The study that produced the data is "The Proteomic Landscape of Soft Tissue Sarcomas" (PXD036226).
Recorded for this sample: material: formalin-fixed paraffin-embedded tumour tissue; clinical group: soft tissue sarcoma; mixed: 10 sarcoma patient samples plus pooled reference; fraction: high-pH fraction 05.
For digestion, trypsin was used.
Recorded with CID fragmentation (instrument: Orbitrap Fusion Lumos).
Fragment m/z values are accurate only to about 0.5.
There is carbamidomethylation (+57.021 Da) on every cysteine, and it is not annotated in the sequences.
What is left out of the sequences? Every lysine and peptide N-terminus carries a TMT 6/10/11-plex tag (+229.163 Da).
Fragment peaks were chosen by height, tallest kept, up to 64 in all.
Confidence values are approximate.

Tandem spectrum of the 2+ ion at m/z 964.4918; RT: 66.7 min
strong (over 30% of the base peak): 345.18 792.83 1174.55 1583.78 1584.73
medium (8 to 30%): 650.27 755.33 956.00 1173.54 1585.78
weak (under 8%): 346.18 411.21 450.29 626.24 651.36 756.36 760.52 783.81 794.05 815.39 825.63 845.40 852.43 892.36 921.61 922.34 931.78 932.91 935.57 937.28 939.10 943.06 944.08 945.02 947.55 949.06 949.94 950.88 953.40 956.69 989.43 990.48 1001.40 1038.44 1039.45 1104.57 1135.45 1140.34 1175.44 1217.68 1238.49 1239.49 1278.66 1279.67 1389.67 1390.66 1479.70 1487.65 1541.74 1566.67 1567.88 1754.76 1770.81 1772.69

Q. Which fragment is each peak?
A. 345.18 = b1, 450.29 = y3, 626.24 = b4, 650.27 = y5, 651.36 = y5 isotope, 755.33 = b5, 756.36 = b5 isotope, 792.83 = y14^2+, 852.43 = b6, 892.36 = y7, 989.43 = y8, 990.48 = y8 isotope, 1173.54 = y10, 1278.66 = b10, 1389.67 = y12, 1566.67 = y14-NH3, 1583.78 = y14

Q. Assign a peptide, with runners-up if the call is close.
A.
  DPPSEPSPLEAEFQR, 99%

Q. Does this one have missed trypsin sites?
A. None present.

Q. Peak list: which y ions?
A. y3, y5, y7, y8, y10, y12 and y14.

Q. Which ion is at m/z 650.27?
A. Ion y5 is the peak at m/z 650.27: the last 5 residues (AEFQR), charge 1+.